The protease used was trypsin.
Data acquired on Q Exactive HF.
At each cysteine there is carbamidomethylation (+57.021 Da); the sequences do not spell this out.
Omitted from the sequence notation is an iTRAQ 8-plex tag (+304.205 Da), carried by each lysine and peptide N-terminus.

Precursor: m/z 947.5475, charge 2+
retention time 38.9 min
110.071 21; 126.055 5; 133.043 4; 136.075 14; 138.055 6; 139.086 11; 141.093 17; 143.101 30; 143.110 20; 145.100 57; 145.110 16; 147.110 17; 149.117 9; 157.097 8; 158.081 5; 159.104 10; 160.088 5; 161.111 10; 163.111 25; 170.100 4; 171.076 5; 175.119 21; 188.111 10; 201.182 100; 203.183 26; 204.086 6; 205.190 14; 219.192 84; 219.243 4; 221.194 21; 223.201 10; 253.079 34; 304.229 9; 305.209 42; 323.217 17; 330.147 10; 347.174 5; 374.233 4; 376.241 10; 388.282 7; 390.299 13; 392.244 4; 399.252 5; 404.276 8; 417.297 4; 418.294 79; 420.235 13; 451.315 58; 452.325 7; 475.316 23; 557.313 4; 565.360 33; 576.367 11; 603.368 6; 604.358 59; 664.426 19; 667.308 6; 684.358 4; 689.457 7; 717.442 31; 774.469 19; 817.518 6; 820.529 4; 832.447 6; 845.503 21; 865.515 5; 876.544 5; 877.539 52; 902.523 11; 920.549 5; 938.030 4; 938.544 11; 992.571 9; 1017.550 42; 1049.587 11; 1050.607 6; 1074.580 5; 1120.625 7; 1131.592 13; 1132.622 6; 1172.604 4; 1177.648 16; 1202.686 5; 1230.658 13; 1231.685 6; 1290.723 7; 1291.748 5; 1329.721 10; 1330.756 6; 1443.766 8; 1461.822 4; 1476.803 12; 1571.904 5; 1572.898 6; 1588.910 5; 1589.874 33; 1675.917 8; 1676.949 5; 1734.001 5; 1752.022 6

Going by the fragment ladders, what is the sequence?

The precursor ion (m/z 947.5475, charge 2+) has a neutral mass of 1893.080 Da.

Starting from water plus a proton (19.018), the y series reads from the C-terminus:
y1 451.315: +432.297 = K(+304.21)
y2 565.360: +114.045 = N
y3 664.426: +99.066 = V
y? 820.529: +156.103 = a gap consistent with R, or G + V
y? 877.539: +57.010 = G
y? 992.571: +115.032 = maybe D
y? 1049.587: +57.016 = G
y? 1120.625: +71.038 = A
y? 1177.648: +57.023 = G
y? 1290.723: +113.075 = L/I
y? 1476.803: +186.080 = a gap consistent with W, or A + D, or E + G
Delta (MH+ - last y): 417.28 = L/I with the terminal +304.21

b series, N-terminal end first, starting from the mass of a proton (1.007):
b1 418.294: +417.287 = L/I with the terminal +304.21
b2 475.316: +57.022 = G
b3 604.358: +129.042 = E
b4 717.442: +113.084 = L/I
b5 774.469: +57.027 = G
b6 845.503: +71.034 = A
b7 902.523: +57.020 = G
b8 1017.550: +115.027 = maybe D
b9 1074.580: +57.030 = G
b10 1131.592: +57.012 = G
b11 1230.658: +99.066 = V
b12 1329.721: +99.063 = V
b13 1443.766: +114.045 = N
From the final b ion to the whole peptide (MH+ minus water): 432.31 = K(+304.21)

Together the steps give LGELGAG[115.027]GGVVNK, with each open stretch written as its mass. L = Leu or Ile.

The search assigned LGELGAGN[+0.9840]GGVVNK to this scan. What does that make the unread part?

N[+0.9840] accounts for the 115.027 gap (calc. 115.027).
Calculated mass 1893.078 Da; observed 1893.080 Da.

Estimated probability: 99%
Identified fragments: 418.294 -> b1, 604.358 -> b3, 451.315 -> y1, 877.539 -> y6, 1017.550 -> b8, 565.360 -> y2, 717.442 -> b4, 475.316 -> b2, 845.503 -> b6, 774.469 -> b5, 664.426 -> y3, 1177.648 -> y10, 1230.658 -> b11, 390.299 -> a1, 1131.592 -> b10, 1476.803 -> y13, 1049.587 -> y8, 902.523 -> b7, 576.367 -> a3, 938.544 -> precursor-H2O++, 1329.721 -> b12, 992.571 -> y7, 1443.766 -> b13, 1120.625 -> y9, 1290.723 -> y11, 1074.580 -> b9, 820.529 -> y5